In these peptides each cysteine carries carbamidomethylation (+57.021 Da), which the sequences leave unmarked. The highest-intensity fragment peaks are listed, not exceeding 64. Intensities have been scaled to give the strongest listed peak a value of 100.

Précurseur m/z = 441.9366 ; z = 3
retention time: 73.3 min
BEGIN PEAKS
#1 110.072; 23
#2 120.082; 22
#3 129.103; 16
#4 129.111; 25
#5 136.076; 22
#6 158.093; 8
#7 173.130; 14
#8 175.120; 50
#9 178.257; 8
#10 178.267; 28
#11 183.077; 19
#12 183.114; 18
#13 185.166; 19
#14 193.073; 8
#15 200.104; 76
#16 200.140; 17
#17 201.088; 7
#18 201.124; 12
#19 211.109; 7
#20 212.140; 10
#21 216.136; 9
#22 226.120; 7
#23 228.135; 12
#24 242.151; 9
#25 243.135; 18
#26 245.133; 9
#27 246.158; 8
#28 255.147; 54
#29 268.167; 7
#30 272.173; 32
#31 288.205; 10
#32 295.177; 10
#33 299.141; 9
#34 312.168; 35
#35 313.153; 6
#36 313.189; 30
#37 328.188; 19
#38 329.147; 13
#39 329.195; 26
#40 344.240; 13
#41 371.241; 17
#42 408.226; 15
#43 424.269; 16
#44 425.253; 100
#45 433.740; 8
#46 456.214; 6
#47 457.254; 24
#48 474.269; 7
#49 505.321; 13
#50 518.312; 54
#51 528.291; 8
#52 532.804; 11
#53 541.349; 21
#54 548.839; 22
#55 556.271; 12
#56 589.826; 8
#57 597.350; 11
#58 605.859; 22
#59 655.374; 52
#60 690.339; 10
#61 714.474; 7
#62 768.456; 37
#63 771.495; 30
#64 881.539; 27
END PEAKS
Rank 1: LNSKLIHFVPR
Confidence: secure, 99%
Competing matches: -
Modified residues: none; Molecular formula: C62H102N18O14; Theoretical neutral mass: 1322.7823 Da; Precursor error: +4.3 ppm; Matched intensity: 47%; Measured neutral mass: 1322.788 Da; Residues the ladder does not order: none
Fragment matches: 110.072 -> imm. H, 120.082 -> imm. F, 158.093 -> y1-NH3, 175.120 -> y1, 200.140 -> a2, 211.109 -> b2-NH3, 216.136 -> int. SK, 228.135 -> b2, 255.147 -> y2-NH3, 272.173 -> y2, 328.188 -> y5++, 371.241 -> y3, 425.253 -> b4-H2O, 505.321 -> y8++, 518.312 -> y4, 548.839 -> y9++, 597.350 -> y10-NH3++, 605.859 -> y10++, 655.374 -> y5, 768.456 -> y6, 881.539 -> y7

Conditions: Material from Rhizobium etli CFN 42 was analysed. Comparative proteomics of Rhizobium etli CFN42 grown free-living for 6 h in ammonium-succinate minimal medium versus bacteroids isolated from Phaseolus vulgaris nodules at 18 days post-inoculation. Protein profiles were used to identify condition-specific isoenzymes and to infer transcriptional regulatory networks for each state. Enzyme: trypsin. The instrument was LTQ, and the fragmentation method was HCD.